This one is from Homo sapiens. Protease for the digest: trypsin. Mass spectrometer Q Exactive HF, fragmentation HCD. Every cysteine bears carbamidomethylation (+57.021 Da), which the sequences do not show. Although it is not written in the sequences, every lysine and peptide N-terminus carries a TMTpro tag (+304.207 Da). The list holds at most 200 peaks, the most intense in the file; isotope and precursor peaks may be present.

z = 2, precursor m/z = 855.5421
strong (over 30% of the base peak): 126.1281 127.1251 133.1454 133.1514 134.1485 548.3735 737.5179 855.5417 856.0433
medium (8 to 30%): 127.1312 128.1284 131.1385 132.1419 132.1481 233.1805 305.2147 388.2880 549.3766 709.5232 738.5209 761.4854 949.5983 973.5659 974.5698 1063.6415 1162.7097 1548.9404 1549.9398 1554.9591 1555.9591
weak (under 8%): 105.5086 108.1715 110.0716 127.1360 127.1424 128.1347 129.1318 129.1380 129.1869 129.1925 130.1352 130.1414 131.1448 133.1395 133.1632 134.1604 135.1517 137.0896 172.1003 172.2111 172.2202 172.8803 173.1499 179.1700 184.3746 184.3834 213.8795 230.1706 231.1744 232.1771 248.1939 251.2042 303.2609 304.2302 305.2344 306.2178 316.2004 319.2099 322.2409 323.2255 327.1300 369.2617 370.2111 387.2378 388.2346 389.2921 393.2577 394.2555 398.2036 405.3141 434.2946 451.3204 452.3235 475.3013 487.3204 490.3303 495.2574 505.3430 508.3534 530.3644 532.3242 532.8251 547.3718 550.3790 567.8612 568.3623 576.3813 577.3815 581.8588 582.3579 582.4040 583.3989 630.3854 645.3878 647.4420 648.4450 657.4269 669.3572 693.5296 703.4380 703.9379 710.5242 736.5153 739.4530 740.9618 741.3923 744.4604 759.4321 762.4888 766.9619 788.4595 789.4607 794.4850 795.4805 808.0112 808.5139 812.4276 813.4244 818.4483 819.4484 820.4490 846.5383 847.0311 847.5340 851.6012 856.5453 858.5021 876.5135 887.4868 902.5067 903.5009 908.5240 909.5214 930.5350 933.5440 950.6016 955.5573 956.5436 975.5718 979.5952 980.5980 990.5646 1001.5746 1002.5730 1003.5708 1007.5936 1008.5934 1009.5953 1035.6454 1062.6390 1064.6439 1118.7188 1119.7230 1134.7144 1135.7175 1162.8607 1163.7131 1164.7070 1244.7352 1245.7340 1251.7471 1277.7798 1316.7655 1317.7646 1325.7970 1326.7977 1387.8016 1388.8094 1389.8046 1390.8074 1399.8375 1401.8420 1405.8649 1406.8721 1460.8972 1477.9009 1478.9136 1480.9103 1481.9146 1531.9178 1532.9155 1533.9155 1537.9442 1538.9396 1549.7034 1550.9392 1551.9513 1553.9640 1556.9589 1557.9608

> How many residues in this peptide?
Number of residues: 7.

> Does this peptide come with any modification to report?
Nope.

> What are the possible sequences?
1. KPDNVPK, firm

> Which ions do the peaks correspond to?
y1 at 451.3204; y2 at 548.3735; y3 at 647.4420; y4 at 761.4854; y5 at 876.5135; y6 at 973.5659; b1 at 737.5179; b3 at 949.5983; b4 at 1063.6415; b4++ at 532.3242; b5 at 1162.7097; b5++ at 581.8588; b6++ at 630.3854; y1-NH3 at 434.2946; y2-H2O at 530.3644; y4-NH3 at 744.4604; y5-H2O at 858.5021; y6-H2O at 955.5573; y6-NH3 at 956.5436; a1 at 709.5232; a4 at 1035.6454; a5 at 1134.7144; prec-H2O++ at 846.5383; prec-NH3++ at 847.0311; prec++ at 855.5417; internal PDN at 327.1300; intact tag at 305.2147; reporter at 126.1281; reporter at 127.1251; reporter at 127.1312; reporter at 127.1360; reporter at 128.1284; reporter at 128.1347; reporter at 129.1318; reporter at 129.1380; reporter at 130.1352; reporter at 130.1414; reporter at 131.1385; reporter at 131.1448; reporter at 132.1419; reporter at 132.1481; reporter at 133.1395; reporter at 133.1454; reporter at 133.1514; reporter at 134.1485; reporter at 134.1604; reporter at 135.1517; intact tag M+1 at 306.2178; y1 M+1 at 452.3235; b4++ M+1 at 532.8251; y2 M+1 at 549.3766; y2 M+2 at 550.3790; b5++ M+1 at 582.3579; y3 M+1 at 648.4450; a1 M+1 at 710.5242; b1 M+1 at 738.5209; y4 M+1 at 762.4888; prec-NH3++ M+1 at 847.5340; prec++ M+1 at 856.0433; prec++ M+2 at 856.5453; b3 M+1 at 950.6016; y6 M+1 at 974.5698; y6 M+2 at 975.5718; b4 M+1 at 1064.6439; a5 M+1 at 1135.7175; b5 M+1 at 1163.7131; b5 M+2 at 1164.7070

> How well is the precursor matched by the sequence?
Since the calculated m/z is 855.5401, the error works out to +2.3 ppm.

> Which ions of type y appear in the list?
y1, y2, y3, y4, y5 and y6.

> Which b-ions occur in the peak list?
b1, b3, b4, b5 and b6.